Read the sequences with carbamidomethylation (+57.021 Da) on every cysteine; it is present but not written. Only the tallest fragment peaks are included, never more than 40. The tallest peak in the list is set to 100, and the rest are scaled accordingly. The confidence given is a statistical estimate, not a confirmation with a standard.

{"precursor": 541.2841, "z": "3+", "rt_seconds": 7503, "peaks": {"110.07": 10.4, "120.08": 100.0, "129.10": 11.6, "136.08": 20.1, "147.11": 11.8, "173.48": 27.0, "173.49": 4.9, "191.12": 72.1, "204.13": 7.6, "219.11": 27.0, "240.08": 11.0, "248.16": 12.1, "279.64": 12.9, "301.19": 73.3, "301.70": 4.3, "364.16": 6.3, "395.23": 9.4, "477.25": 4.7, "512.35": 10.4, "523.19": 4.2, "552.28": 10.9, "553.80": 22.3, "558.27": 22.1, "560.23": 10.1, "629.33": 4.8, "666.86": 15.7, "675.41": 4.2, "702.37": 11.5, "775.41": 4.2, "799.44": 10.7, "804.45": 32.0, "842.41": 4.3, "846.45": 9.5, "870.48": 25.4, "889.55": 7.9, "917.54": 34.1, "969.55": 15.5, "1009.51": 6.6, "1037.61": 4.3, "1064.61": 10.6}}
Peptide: AFAPEHVAGLAYFTK
How sure: 0.99
Chemical formula: C78H112N18O20
Theoretical neutral mass: 1620.8300 Da
Precursor error: +0.3 ppm
Cleavages seen: 10 of 14
Source protein: Membrane protein, putative (DVU_1534, Q72BV0)
Taxon: Nitratidesulfovibrio vulgaris
Precursor neutral mass: 1620.830 Da
Peak identities: 120.08 [imm(F)]; 191.12 [a2]; 219.11 [b2]; 870.48 [y8]; 553.80 [y10^2]; 136.08 [imm(Y)]; 666.86 [y12^2]; 969.55 [y9]; 248.16 [y2]; 147.11 [y1]; 129.10 [y1-18]; 702.37 [y13^2]; 799.44 [y7]; 110.07 [imm(H)]; 395.23 [y3]; 364.16 [PEH internal]; 629.33 [y5]

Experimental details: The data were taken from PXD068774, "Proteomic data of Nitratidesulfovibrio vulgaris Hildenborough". Source organism: Nitratidesulfovibrio vulgaris str. Hildenborough. The protease here was trypsin. Acquired on Orbitrap Fusion with HCD.